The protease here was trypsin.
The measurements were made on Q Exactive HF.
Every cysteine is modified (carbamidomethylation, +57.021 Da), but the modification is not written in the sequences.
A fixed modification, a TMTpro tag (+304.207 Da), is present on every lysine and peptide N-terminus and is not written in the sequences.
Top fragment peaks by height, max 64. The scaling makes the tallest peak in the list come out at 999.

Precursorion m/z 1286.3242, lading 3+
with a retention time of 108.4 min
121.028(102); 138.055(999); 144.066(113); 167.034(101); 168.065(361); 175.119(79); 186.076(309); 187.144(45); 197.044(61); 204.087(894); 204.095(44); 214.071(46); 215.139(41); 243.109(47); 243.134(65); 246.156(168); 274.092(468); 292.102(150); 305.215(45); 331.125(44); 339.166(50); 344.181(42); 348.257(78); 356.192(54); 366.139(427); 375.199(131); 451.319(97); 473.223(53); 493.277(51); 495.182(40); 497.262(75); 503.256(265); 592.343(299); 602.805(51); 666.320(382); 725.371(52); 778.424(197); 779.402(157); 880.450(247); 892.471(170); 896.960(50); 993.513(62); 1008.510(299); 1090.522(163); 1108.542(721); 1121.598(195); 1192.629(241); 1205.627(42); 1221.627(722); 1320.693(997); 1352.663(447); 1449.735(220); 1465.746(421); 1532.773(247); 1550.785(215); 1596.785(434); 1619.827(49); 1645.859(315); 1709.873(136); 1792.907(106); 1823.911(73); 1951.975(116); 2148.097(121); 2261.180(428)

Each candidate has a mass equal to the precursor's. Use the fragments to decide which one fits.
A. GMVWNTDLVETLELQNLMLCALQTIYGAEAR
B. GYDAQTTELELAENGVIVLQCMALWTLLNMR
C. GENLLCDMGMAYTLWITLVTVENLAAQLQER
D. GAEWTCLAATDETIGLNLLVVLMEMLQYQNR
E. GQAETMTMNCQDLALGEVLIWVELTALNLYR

Result: A, GMVWNTDLVETLELQNLMLCALQTIYGAEAR. b and y ions matched to peaks: 29 for A, 3 for B, 1 for C, 2 for D and 1 for E.

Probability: 0.99
Peaks accounted for: {"y1": 175.119, "internal TL-CO": 187.144, "internal TL": 215.139, "internal QN": 243.109, "internal LE": 243.134, "y2": 246.156, "whole tag": 305.215, "internal NTD": 331.125, "internal ETL": 344.181, "internal LQN": 356.192, "y3": 375.199, "internal ETLE": 473.223, "b2": 493.277, "y5": 503.256, "b3": 592.343, "y6": 666.320, "b4": 778.424, "y7": 779.402, "y8": 880.450, "b5": 892.471, "b6": 993.513, "y9": 1008.510, "b7-H2O": 1090.522, "b7": 1108.542, "y10": 1121.598, "y11": 1192.629, "b8": 1221.627, "b9": 1320.693, "y12": 1352.663, "b10": 1449.735, "y13": 1465.746, "b11-H2O": 1532.773, "b11": 1550.785, "y14": 1596.785, "b12-H2O": 1645.859, "y15": 1709.873, "b13": 1792.907, "y16": 1823.911, "y17": 1951.975, "b16": 2148.097, "b17": 2261.180}